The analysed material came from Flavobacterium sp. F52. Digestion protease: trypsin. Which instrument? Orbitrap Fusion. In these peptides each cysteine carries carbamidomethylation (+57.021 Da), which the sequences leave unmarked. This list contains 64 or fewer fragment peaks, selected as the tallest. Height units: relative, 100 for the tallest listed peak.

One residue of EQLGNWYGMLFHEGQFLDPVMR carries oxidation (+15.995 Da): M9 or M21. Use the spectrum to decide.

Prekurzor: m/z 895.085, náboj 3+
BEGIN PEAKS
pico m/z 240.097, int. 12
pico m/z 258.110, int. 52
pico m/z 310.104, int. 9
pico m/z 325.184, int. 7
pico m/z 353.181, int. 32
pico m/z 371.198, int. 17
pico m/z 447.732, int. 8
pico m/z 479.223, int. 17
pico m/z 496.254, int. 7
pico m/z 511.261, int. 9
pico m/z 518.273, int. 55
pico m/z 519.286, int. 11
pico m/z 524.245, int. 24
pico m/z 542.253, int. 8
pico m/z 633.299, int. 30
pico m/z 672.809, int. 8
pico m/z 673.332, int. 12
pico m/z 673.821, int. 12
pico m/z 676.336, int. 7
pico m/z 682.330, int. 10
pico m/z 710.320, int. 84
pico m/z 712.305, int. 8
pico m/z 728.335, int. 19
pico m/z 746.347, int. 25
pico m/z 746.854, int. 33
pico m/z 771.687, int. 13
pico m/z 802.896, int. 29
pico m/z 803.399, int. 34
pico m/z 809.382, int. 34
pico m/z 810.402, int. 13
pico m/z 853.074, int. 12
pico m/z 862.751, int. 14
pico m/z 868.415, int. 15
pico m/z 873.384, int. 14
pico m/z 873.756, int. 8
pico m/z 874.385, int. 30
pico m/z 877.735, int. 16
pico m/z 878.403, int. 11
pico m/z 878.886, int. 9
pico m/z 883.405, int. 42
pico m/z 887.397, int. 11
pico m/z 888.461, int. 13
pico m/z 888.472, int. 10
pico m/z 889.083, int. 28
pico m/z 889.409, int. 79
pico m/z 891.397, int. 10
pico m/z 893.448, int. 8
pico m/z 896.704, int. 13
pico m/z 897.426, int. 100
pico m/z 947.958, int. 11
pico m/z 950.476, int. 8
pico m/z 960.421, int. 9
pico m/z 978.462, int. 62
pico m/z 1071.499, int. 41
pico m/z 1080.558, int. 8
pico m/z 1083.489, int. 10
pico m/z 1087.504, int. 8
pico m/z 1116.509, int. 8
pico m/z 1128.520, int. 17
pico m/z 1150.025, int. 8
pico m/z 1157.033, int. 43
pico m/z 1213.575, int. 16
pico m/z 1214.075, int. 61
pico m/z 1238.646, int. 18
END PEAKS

The modification is assigned to M21: EQLGNWYGMLFHEGQFLDPVM(+15.99)R. The fragment evidence, y4 at 518.273, y5 at 633.299 and y13^2+ at 802.896, agrees with M21 but not with M9.

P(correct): 99%
What each peak is: b2-H2O at 240.097; b2 at 258.110; b3-H2O at 353.181; b3 at 371.198; y8^2+ at 511.261; y4 at 518.273; b5-H2O at 524.245; b5 at 542.253; y5 at 633.299; y11^2+ at 672.809; b6-H2O at 710.320; b6 at 728.335; y12^2+ at 746.347; y12^2+ iso1 at 746.854; y19^3+ at 771.687; y13^2+ at 802.896; y13^2+ iso1 at 803.399; y20^3+ at 809.382; y14^2+ at 868.415; b7-H2O at 873.384; parent-CH4SO^3+ at 873.756; b7-NH3 at 874.385; b15-NH3^2+ at 887.397; parent-H2O^3+ at 889.083; parent-NH3^3+ at 889.409; b7 at 891.397; y7 at 893.448; b16-H2O^2+ at 960.421; y16^2+ at 978.462; y17^2+ at 1071.499; b18^2+ at 1083.489; y18^2+ at 1128.520; y19^2+ at 1157.033; y20^2+ at 1213.575